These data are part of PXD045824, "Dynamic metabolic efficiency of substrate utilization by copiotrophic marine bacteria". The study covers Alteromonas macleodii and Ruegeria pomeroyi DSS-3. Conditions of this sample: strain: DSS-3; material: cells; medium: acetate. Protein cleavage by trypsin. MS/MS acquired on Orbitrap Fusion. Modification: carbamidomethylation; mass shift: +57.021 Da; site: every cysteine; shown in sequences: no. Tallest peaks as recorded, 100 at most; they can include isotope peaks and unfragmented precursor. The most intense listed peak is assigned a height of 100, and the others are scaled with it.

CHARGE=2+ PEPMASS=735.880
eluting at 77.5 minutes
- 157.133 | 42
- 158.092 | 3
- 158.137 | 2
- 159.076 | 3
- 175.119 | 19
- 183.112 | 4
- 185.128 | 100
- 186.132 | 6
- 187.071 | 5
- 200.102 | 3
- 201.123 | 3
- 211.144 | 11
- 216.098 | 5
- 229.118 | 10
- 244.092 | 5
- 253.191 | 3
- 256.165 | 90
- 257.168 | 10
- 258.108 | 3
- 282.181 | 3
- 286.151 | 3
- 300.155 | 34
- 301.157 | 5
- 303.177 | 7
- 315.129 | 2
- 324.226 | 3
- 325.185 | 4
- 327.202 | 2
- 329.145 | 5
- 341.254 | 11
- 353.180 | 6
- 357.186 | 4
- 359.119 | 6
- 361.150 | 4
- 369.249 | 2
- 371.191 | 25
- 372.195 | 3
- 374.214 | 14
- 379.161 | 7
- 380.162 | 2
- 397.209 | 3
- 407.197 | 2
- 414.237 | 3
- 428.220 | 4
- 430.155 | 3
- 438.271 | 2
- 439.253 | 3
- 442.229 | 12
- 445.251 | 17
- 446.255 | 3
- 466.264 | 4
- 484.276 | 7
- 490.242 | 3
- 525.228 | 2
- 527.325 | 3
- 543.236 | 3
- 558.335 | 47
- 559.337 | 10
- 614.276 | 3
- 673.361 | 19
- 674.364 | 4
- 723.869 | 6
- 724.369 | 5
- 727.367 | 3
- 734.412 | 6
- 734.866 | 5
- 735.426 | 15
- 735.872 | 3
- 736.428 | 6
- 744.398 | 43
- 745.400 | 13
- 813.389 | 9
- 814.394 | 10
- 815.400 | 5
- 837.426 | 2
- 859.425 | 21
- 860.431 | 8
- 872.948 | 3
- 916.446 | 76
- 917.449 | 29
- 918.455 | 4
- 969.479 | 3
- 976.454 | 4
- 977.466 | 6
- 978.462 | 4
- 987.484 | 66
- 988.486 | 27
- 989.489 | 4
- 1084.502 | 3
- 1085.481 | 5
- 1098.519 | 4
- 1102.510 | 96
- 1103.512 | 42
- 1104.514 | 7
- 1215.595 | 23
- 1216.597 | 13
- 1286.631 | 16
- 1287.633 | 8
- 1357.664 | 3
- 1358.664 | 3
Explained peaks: y1 +R = 175.12, y2 +Q = 303.18, y3 +A = 374.21, y4 +A = 445.25, y5 +L = 558.34, y6 +D = 673.36, y7 +A = 744.40, y8 +D = 859.43, y9 +G = 916.45, y10 +A = 987.48, y11 +D = 1102.51, y12 +L = 1215.60, y13 +A = 1286.63, y14 +A = 1357.66, b2 +LA = 185.13, b3 +A = 256.17, b4 +L = 369.25, b5 +D = 484.28, b8 +AGD = 727.37, y1-17 = 158.09, y2-17 = 286.15, y3-17 = 357.19, y4-17 = 428.22, y10-18 = 969.48, y11-18 = 1084.50, y11-17 = 1085.48, b5-18 = 466.26, a2 = 157.13, a4 = 341.25, internal DA-28 = 159.08, internal DA = 187.07, internal AQ = 200.10, internal LD-28 = 201.12, internal LD = 229.12, internal DAG = 244.09, internal ALD = 300.16, internal AGDA = 315.13, internal DAGD = 359.12, internal AALD = 371.19, a2 13C = 158.14, b2 13C = 186.13, b3 13C = 257.17, internal ALD 13C = 301.16, internal AALD 13C = 372.20, y4 13C = 446.26, y5 13C = 559.34, y6 13C = 674.36, y7 13C = 745.40, y8 13C = 860.43, y9 13C = 917.45, y9 13C2 = 918.46, y10 13C = 988.49, y10 13C2 = 989.49, y11 13C = 1103.51, y11 13C2 = 1104.51, y12 13C = 1216.60, y13 13C = 1287.63, y14 13C = 1358.66
Possible peptides:
- LAALDAGDADLAAQR (near certain)
Modifications: none; Elemental formula: C61H103N19O23; Theoretical neutral mass: 1469.7474 Da; Explained intensity: 84%; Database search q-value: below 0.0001; Protein: DNA repair protein RecN (recN, Q5LU51); Position in protein: 331-345; Precursor neutral mass: 1469.745 Da; Residues whose order the peaks leave open: none
Probably mixed in: NTYIYPPEPSMR [z=2] - b2 = 216.10, b3 = 379.16, y4 = 490.24, y7 = 813.39, y8 = 976.45